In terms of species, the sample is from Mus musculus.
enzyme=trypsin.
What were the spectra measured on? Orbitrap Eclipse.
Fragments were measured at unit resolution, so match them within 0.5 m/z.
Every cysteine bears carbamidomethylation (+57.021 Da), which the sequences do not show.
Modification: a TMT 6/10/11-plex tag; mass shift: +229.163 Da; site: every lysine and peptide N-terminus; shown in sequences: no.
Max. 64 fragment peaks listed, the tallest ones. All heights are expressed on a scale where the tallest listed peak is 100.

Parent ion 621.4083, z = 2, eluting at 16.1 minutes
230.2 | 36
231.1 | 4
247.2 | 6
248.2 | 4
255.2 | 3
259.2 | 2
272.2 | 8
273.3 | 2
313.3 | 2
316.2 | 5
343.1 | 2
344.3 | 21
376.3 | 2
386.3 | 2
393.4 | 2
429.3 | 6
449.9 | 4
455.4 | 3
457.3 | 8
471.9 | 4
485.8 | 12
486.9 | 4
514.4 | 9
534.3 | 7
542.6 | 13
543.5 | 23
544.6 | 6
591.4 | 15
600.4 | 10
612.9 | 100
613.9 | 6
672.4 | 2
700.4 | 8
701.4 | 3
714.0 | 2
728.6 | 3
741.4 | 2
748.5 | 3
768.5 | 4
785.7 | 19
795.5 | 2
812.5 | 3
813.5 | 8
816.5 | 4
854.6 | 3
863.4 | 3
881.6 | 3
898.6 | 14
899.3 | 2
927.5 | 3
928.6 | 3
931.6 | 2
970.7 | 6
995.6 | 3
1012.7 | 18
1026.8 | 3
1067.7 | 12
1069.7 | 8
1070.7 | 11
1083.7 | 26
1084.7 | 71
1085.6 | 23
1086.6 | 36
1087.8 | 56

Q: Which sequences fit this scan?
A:
- NLGVKPR (0.99)

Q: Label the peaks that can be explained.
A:
  255.2 y2-NH3
  272.2 y2
  316.2 a1
  344.3 b1
  393.4 y5++
  429.3 a2
  449.9 y6++
  457.3 b2
  485.8 b5++
  514.4 b3
  728.6 y4
  768.5 y5-NH3
  785.7 y5
  881.6 y6-NH3
  898.6 y6
  970.7 b5
  1067.7 b6

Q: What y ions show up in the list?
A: y2, y4, y5 and y6.